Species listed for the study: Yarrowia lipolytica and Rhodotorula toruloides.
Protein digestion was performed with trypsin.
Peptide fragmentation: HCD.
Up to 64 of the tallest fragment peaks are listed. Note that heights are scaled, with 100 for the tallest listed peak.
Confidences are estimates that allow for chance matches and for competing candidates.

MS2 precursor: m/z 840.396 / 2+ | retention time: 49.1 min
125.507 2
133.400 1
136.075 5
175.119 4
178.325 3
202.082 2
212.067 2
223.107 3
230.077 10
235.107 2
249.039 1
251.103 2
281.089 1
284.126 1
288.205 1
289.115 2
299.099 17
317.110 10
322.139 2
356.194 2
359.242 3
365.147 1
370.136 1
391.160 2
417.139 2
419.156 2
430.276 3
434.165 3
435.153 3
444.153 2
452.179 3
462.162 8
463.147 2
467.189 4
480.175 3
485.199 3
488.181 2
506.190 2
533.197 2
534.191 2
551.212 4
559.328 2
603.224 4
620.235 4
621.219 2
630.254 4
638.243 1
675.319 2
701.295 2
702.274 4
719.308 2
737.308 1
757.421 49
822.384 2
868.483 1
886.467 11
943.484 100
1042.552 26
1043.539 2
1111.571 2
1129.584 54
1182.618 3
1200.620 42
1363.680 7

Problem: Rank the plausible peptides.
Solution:
1. DNSYASVGEPTEAALR 99%

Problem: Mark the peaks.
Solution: [(943.484, "y9"), (1129.584, "y11"), (757.421, "y7"), (1200.620, "y12"), (1042.552, "y10"), (299.099, "b3-18"), (886.467, "y8"), (317.110, "b3"), (230.077, "b2"), (462.162, "b4-18"), (1363.680, "y13"), (136.075, "imm(Y)"), (175.119, "y1"), (551.212, "b5"), (620.235, "b6-18"), (480.175, "b4"), (359.242, "y3"), (1182.618, "y12-18"), (430.276, "y4"), (223.107, "int SY-28"), (452.179, "a4"), (719.308, "b7-18"), (251.103, "int SY"), (534.191, "b5-17"), (1111.571, "y11-18"), (621.219, "b6-17"), (533.197, "b5-18"), (212.067, "b2-18"), (322.139, "int SYA"), (202.082, "a2"), (463.147, "b4-17"), (559.328, "y5"), (289.115, "a3"), (235.107, "int YA"), (638.243, "b6"), (284.126, "int GEP"), (288.205, "y2"), (365.147, "int NSY"), (737.308, "b7")]

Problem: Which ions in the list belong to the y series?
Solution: y1, y2, y3, y4, y5, y7, y8, y9, y10, y11, y12 and y13.

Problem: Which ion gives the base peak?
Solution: What appears at m/z 943.484 is y9, namely the last 9 residues (GEPTEAALR), charge 1+.

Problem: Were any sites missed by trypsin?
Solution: Missed sites: 0.

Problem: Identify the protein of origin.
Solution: Calcium-transporting ATPase (AAT19DRAFT_15156, A0A2T0A6F2, Rhodotorula toruloides), residues 427 to 442; number of other genes with the same peptide: 2.